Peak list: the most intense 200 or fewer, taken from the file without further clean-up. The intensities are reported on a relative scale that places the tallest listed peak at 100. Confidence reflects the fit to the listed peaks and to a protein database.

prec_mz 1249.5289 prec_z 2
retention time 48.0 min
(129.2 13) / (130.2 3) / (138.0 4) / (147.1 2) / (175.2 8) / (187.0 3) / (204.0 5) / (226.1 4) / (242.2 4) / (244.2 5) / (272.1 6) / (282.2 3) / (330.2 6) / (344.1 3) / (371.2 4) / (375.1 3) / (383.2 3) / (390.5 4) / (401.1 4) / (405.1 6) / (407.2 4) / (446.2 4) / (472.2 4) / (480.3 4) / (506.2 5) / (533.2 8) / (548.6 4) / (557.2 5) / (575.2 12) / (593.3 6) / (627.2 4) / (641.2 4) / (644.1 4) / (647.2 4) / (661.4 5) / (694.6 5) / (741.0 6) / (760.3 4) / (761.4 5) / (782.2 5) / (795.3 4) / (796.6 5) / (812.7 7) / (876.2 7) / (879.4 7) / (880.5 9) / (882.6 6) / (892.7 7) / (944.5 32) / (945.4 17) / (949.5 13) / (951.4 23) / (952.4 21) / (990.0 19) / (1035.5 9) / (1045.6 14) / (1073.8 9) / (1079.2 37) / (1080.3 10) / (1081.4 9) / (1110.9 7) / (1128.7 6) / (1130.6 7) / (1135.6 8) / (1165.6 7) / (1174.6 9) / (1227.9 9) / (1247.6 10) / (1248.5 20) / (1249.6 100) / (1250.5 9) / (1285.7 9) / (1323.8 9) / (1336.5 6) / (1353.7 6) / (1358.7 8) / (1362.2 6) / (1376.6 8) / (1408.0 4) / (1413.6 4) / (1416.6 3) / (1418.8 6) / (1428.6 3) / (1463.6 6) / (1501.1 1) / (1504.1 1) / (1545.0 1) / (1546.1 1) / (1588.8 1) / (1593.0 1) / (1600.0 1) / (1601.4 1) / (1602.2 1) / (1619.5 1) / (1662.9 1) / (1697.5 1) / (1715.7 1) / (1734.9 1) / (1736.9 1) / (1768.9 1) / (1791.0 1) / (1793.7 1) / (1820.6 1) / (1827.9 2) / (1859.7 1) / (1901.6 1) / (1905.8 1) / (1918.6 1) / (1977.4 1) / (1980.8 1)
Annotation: 129.2 is y1-H2O+, 147.1 is y1+, 407.2 is b4+, 446.2 is y4+, 533.2 is y5+, 575.2 is b6-H2O+, 593.3 is b6+, 661.4 is y6+, 782.2 is y15++, 944.5 is y9+, 945.4 is y9+ isotope, 1035.5 is b10+, 1045.6 is y10+, 1376.6 is y13+, 1463.6 is y14+, 1905.8 is y18+
Top hit: STDCSVLDDVSESDTPGEQSQNGK
Confidence: 99%
PTMs: none | Formula: C97H156N28O47S | Monoisotopic mass: 2497.0398 Da | Mass error: +1.4 ppm | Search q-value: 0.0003 | Measured neutral mass: 2497.043 Da | Stretches of unproven order: S1-C4, S5-V6, L7-D9, E12-D14, P16-E18, Q21-G23

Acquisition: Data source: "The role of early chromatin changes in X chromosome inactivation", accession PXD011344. The sample material stems from Mus musculus. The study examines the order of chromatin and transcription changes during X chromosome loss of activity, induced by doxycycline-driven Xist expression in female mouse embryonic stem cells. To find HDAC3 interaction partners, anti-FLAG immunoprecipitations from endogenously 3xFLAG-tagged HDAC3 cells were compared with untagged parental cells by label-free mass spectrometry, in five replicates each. Recorded for this sample: strain: TX1072 female embryonic stem cell line or derived clone; material: embryonic stem cell nuclear extract; extract: anti-FLAG immunoprecipitation, on-bead digest. Digestion protease: trypsin. MS instrument: Orbitrap Fusion | fragmentation: HCD. MS2 resolution: low (0.5 m/z tolerance).